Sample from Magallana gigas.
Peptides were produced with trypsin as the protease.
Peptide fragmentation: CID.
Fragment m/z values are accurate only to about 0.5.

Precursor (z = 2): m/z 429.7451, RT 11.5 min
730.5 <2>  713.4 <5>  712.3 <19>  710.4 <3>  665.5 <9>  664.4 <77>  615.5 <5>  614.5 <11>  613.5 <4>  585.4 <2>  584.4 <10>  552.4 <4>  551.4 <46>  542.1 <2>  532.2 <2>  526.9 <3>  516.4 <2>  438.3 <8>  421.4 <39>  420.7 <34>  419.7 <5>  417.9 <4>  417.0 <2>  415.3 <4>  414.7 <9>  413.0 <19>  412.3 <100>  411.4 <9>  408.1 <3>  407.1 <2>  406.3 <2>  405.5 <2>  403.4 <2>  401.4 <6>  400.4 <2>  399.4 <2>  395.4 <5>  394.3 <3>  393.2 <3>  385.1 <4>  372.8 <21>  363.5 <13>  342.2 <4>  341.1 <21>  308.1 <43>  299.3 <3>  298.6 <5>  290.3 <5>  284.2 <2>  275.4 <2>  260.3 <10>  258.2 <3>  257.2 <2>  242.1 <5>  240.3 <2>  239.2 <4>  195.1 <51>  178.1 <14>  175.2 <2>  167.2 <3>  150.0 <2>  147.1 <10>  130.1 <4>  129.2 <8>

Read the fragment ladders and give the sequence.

Precursor: m/z 429.7451; charge: 2+; neutral mass: 857.476 Da.

Here is the y series, read from the C-terminus and starting from water plus a proton (19.018):
y1 147.1: +128.1 = K/Q
y3 438.3: +291.2 = a gap that fits K/Q + Y (order open)
y4 551.4: +113.1 = L/I
y5 664.4: +113.0 = L/I
Delta (MH+ - last y): 194.1 = a gap that fits G + H, or P + P (order open)

Stepping through the b ions from the N-terminus, beginning from a proton (1.007):
b2 195.1: +194.1 = a gap that fits G + H, or P + P (order open)
b3 308.1: +113.0 = L/I
b5 584.4: +276.3 = a gap that fits E + F, or E + M(+15.99), or L/I + Y (order open)
b6 712.3: +127.9 = K/Q
Gap between the last b ion and the whole peptide (MH+, less water): 128.2 = K/Q

Joining the ladders at b 584.4 and y 438.3: 163.2 = Y

The steps fix [194.1]LLY(K/Q)(K/Q), where a mass stands for residues that they leave open. Read L as L or I.

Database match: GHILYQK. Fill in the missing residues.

194.1 = GH (calculated 194.080)
Its calculated mass is 857.476 Da, and the precursor gives 857.476.

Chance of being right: 0.99
Ions assigned: 147.1 -> y1, 438.3 -> y3, 551.4 -> y4, 664.4 -> y5, 195.1 -> b2, 308.1 -> b3, 584.4 -> b5, 712.3 -> b6, 129.2 -> y1-H2O, 257.2 -> y2-H2O, 258.2 -> y2-NH3, 178.1 -> b2-NH3, 290.3 -> b3-H2O, 403.4 -> b4-H2O, 167.2 -> a2, 420.7 -> precursor-H2O++, 552.4 -> y4 13C, 585.4 -> b5 13C, 665.5 -> y5 13C, 713.4 -> b6 13C